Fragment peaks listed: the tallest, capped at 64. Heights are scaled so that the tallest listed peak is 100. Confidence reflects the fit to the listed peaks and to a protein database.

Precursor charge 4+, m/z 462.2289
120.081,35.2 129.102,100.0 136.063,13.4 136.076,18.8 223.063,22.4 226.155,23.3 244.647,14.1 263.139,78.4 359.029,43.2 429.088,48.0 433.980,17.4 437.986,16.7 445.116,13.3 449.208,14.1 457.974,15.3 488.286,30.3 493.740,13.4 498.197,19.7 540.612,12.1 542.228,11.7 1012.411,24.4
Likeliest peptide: KY(ph)STSHLDAFKPKPF (prob. 30%) or KYSTS(ph)HLDAFKPKPF (prob. 25%) or KYS(ph)TSHLDAFKPKPF (prob. 20%) or KYST(ph)SHLDAFKPKPF (prob. 10%)
Same sequence; the site is what is uncertain.
Protein match: Uncharacterized protein (A0A913XAP5); Taxon: Exaiptasia diaphana; Neutral mass: 1844.886 Da
Explained peaks (best match):
120.081,35.2[immonium F] 129.102,100.0[?] 136.063,13.4[?] 136.076,18.8[immonium Y] 223.063,22.4[?] 226.155,23.3[int KP] 244.647,14.1[y4^2] 263.139,78.4[y2] 359.029,43.2[?] 429.088,48.0[?] 433.980,17.4[?] 437.986,16.7[?] 445.116,13.3[?] 449.208,14.1[?] 457.974,15.3[parent-17^4] 488.286,30.3[y4] 493.740,13.4[?] 498.197,19.7[b8-17^2] 540.612,12.1[?] 542.228,11.7[b9^2] 1012.411,24.4[b8]

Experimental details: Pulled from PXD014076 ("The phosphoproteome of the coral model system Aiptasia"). Organism of origin: Exaiptasia diaphana. Experimental condition: material: whole anemones; extract: TiO2 phosphopeptide enrichment after high pH fractionation. Enzymatic digestion was performed using trypsin. The peak lists were processed by MaxQuant, which moves fragments of known charge to their 1+ m/z.